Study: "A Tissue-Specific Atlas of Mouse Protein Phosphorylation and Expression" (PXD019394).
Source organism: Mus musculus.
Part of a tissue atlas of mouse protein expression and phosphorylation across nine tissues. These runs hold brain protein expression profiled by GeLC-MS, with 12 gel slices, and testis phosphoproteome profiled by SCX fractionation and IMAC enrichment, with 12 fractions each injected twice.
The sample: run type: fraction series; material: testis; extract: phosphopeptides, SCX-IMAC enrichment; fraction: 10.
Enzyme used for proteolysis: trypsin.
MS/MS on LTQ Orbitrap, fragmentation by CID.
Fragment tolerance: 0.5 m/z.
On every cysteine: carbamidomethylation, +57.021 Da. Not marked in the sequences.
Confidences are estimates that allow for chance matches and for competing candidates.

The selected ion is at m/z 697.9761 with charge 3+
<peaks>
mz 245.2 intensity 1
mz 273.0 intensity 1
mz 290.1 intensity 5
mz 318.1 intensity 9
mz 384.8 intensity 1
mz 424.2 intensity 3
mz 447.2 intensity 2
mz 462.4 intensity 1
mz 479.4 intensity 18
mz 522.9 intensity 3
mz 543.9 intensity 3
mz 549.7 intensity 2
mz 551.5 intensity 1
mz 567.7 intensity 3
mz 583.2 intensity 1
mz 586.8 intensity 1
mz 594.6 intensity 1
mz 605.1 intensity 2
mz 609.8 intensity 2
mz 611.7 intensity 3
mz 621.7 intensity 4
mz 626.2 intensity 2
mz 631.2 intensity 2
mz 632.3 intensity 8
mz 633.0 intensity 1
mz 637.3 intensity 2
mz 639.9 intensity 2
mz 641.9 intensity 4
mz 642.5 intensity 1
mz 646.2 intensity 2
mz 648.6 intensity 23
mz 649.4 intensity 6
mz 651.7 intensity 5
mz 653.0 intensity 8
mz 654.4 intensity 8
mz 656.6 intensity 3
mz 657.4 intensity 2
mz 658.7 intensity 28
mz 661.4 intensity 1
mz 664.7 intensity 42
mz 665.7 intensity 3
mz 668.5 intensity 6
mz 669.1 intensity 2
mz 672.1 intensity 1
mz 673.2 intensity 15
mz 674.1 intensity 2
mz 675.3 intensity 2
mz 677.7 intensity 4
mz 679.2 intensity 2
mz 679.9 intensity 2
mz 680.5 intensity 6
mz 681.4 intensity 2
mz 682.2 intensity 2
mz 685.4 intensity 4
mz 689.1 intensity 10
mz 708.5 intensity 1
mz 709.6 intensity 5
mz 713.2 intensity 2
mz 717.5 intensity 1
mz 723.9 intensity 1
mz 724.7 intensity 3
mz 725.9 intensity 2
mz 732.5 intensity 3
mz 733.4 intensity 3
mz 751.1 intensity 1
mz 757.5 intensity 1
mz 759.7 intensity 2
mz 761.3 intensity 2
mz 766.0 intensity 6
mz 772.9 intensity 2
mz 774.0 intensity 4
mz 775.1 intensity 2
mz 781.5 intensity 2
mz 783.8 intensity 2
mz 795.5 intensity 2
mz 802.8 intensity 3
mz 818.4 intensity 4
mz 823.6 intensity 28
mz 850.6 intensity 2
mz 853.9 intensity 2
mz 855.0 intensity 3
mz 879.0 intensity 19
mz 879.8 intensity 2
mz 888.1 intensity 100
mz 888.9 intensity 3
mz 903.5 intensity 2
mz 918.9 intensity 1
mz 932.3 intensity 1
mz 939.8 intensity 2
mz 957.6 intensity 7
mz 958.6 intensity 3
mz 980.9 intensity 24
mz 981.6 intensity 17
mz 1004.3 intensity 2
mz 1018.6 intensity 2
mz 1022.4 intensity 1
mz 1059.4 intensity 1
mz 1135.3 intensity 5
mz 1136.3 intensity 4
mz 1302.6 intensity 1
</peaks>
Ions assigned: y(7) 732.5; y(9) +PK 957.6; y(9)^2 479.4; y(13)^2 709.6; y(14)^2 +L 766.0; y(15)^2 +D 823.6; y(16)^2 +E 888.1; y(17)^2 +W 980.9; y(17)^3 654.4; b(2) +MW 318.1; b(5) +EDL 675.3; b(9) 1135.3; b(13)^2 774.0; y(16)-18^2 879.0; a(2) 290.1; y(17)-18^3 or y(17)-17^3 648.6; y(9) 13C 958.6; b(9) 13C 1136.3
Ranked matches:
  MWEDLDDDDPKSVNVGEK (very high, 99%)
PTMs: none; Intensity explained: 48%; Backbone bonds with an ion: 8 of 17; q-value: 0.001; Protein match: WD repeat and HMG-box DNA-binding protein 1 (Wdhd1, P59328); Taxon: Mus musculus; Order not fixed by the main ion series: P10-K11, S12-V13, N14-K18